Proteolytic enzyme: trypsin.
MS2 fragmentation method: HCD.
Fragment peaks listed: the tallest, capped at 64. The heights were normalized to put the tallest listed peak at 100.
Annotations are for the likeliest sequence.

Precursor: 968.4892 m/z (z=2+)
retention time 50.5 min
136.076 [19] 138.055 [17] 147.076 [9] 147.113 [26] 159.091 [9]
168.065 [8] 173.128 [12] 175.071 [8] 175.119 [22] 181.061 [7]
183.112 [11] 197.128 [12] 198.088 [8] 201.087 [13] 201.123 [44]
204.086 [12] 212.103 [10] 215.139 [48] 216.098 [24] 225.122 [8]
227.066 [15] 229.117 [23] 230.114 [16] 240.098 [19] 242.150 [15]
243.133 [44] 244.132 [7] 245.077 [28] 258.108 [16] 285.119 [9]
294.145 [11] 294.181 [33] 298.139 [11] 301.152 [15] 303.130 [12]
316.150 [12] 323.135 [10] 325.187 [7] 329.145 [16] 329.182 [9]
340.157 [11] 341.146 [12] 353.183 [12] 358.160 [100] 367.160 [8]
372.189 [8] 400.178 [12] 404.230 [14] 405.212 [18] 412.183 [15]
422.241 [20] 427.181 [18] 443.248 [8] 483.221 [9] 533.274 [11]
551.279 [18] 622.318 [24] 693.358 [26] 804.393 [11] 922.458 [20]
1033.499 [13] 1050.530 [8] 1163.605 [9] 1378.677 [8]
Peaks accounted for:
| m/z | ion |
|---|---|
| 147.113 | y1 +K |
| 294.181 | y2 +F |
| 422.241 | y3 +Q |
| 551.279 | y4 +E |
| 622.318 | y5 +A |
| 693.358 | y6 +A |
| 922.458 | y8 +TQ |
| 1050.530 | y9 +Q |
| 1163.605 | y10 +L |
| 1378.677 | y12 +SQ |
| 243.133 | b2 +IE |
| 358.160 | b3 +D |
| 404.230 | y3-H2O |
| 405.212 | y3-NH3 |
| 533.274 | y4-H2O |
| 804.393 | y7-NH3 |
| 1033.499 | y9-NH3 |
| 225.122 | b2-H2O |
| 215.139 | a2 |
| 147.076 | internal-SS-CO |
| 173.128 | internal-LS-CO |
| 175.071 | internal-SS |
| 183.112 | internal-LS-H2O |
| 198.088 | internal-SQ-H2O |
| 201.087 | internal-AE |
| 201.123 | internal-LS |
| 212.103 | internal-QT-H2O |
| 216.098 | internal-SQ |
| 227.066 | internal-ED-H2O |
| 229.117 | internal-DL |
| 230.114 | internal-QT |
| 240.098 | internal-EQ-H2O |
| 242.150 | internal-QL |
| 245.077 | internal-ED |
| 258.108 | internal-EQ |
| 285.119 | internal-SSQ-H2O |
| 298.139 | internal-DLS-H2O |
| 301.152 | internal-TQA |
| 303.130 | internal-SSQ |
| 316.150 | internal-DLS |
| 329.145 | internal-AEQ |
| 329.182 | internal-SQL |
| 372.189 | internal-TQAA |
Peptide candidates:
#1 IEDLSSQLQTQAAEQFK | firm
Mass error: +2.7 ppm | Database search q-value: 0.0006 | Order not shown by the fragments: I1-E2, L4-S5, S6-Q7, T10-Q11